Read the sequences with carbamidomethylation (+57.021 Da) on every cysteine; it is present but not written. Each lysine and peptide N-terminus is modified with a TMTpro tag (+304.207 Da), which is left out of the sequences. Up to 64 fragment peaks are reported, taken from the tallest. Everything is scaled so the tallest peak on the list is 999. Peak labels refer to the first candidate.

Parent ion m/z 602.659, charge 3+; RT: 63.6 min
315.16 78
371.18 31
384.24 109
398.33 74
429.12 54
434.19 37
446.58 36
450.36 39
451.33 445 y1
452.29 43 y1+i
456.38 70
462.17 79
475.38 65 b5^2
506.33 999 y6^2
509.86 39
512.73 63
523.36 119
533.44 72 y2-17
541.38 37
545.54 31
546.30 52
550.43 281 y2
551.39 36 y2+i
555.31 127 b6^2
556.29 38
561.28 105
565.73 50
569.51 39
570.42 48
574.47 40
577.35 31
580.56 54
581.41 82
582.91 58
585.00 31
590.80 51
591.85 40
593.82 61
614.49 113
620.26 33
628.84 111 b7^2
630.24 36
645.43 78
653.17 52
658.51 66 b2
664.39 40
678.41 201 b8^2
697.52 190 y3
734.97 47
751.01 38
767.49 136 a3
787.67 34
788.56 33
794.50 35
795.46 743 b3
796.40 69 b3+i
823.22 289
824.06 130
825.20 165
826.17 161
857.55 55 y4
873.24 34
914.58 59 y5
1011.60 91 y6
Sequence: W[+3.9949]YHPGCFVK
Confidence: 85%
Lower-ranked matches: none
Modifications: oxidation to kynurenine on W1
Formula: C73[13C]14H126N16[15N]4O19S
Theoretical neutral mass: 1804.9580 Da
Intensity explained: 56%
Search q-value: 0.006
Taxon: Homo sapiens

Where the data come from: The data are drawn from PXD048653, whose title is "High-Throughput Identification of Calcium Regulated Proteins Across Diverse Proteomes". organism=Homo sapiens. Proteome integral solubility alteration (PISA) thermal stability assays were used to find proteins whose thermostability changes with calcium, across human cell lysate, yeast lysate and mouse mitochondria. In these runs, HEK293T lysates treated with EGTA, calcium, magnesium or calcium plus magnesium were heated over a 42-62 °C gradient, and the soluble fractions were TMTpro-multiplexed and fractionated. Sample conditions: strain: HEK293T; material: cell lysate, soluble fraction after heating; treatment: thermal gradient 42-62 °C (PISA); fraction: 3. Enzyme: trypsin. The measurements used Orbitrap Eclipse as the mass spectrometer and CID for fragmentation. Low-resolution MS/MS; allow 0.5 m/z on fragment masses.